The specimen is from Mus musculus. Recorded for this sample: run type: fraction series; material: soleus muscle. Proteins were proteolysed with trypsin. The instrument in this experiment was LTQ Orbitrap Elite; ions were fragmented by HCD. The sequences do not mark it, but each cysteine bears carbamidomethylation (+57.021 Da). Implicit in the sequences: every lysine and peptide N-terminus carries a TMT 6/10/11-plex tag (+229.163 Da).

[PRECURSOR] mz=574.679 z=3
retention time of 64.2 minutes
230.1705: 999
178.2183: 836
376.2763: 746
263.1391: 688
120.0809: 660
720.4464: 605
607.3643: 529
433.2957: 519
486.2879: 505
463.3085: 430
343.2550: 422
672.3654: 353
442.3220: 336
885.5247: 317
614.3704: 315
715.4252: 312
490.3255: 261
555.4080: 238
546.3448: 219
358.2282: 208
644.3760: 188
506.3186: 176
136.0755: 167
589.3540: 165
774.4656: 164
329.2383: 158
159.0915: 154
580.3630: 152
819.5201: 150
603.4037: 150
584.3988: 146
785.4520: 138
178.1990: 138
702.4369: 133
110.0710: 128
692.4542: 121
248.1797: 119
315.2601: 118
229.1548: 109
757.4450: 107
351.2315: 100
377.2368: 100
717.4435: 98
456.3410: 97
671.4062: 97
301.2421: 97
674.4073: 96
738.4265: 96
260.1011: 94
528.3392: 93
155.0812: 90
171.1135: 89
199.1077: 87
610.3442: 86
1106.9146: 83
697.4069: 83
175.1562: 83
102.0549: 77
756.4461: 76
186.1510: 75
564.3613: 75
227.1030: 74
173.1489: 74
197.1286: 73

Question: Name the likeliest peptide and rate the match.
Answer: VLGDTLGVGTFGK (confidence 99%)

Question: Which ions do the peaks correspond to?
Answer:
cleaved tag 230.17
y1 376.28
imm(F) 120.08
y2 433.30
b2 442.32
b7 885.52
b4 614.37
b5 715.43
b1 329.24
y3 580.36
a1 301.24
y5 738.43
y12²⁺ 697.41